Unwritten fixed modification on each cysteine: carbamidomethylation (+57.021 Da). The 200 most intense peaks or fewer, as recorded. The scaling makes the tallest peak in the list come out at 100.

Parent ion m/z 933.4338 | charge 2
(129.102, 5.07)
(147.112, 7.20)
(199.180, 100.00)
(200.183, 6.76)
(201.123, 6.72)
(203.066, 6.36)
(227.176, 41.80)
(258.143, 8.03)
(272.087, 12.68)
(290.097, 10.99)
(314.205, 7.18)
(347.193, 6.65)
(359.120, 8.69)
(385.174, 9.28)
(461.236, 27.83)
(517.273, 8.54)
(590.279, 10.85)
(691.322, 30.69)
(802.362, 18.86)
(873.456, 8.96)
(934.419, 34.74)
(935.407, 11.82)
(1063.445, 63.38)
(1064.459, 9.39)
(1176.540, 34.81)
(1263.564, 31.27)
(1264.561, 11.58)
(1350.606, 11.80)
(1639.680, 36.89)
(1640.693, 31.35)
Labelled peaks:
y1-H2O 129.10
y1 147.11
a2 199.18
a2 13C 200.18
LS internal 201.12
SD internal 203.07
b2 227.18
y2-H2O 258.14
SSD-H2O internal 272.09
SSD internal 290.10
b3 314.21
y3 347.19
y4 461.24
y5 590.28
y6 691.32
y7-NH3 802.36
y9 1063.45
y10 1176.54
y11 1263.56
y11 13C 1264.56
y12 1350.61
y15 1639.68
y15 13C 1640.69
Candidates, best first: {"LLSSDSSIEDQTENAEK": "confident"}
Modified residues: none
Cleavages seen: 11 of 16
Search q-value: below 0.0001
Species: Glycine max
Observed mass: 1864.853 Da

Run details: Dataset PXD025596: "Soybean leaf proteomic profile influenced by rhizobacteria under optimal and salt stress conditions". The sample under study is from Glycine max. Soybean seeds were inoculated with the rhizobacteria Rhizobium sp. SL42, Hydrogenophaga sp. SL48, or both, with or without Bradyrhizobium japonicum, and grown under optimal or 150 mM NaCl conditions. Leaf proteomes were compared between inoculated and control plants to study growth promotion and salt stress responses. Sample details: material: leaf; setting: growth chamber, vermiculite; time: 28 days after planting. The protease used was trypsin. Analysis was carried out on Q Exactive HF.